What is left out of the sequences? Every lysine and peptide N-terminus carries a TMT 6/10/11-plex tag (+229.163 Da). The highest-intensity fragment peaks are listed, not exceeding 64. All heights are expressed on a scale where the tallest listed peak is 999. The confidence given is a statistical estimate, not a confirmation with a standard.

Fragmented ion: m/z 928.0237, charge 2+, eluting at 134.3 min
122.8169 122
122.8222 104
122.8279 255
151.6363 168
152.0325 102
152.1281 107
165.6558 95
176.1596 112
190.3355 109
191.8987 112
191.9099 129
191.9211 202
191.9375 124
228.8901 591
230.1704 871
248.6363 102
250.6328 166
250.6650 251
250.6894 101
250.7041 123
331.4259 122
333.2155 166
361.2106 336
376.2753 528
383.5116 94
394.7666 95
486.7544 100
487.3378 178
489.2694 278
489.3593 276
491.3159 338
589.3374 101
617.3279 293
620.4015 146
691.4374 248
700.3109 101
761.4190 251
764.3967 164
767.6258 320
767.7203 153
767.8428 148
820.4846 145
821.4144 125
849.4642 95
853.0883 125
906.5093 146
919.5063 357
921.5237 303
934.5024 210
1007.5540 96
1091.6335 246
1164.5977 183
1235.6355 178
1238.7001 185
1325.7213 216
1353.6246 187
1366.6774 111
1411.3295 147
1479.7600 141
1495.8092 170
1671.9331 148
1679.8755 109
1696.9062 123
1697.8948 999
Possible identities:
#1 MQQFGLTEAMLK (fairly confident)
Mods: only the fixed ones; Molecular formula: C77[13C]8H141N17[15N]2O22S2; Precursor mass error: +9.7 ppm; Explained intensity: 44%; Cleavages seen: 11 of 11; Order taken from the database: none
Ion assignments: y1 at 376.2753; y2 at 489.3593; y3 at 620.4015; y4 at 691.4374; y5 at 820.4846; y6 at 921.5237; y8 at 1091.6335; y9 at 1238.7001; b1 at 361.2106; b2 at 489.2694; b3 at 617.3279; b4 at 764.3967; b5 at 821.4144; b6 at 934.5024; b8 at 1164.5977; b9 at 1235.6355; b10 at 1366.6774; b11 at 1479.7600; a1 at 333.2155; a3 at 589.3374; a6 at 906.5093; p-17(2+) at 919.5063; whole tag at 230.1704

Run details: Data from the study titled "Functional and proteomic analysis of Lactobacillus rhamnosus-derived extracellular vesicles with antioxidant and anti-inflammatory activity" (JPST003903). The origin of the sample is Lacticaseibacillus rhamnosus. Experimental condition: strain: BS-Pro-8 (KCTC 15876BP); material: bacterial vesicles (extracellular vesicles and cell-derived vesicles, pooled); method: TMT 6-plex, nano-LC C18, Orbitrap Exploris 480; tmt channels: extracellular vesicles and cell-derived vesicles. For digestion, trypsin was used. Dissociation method: HCD.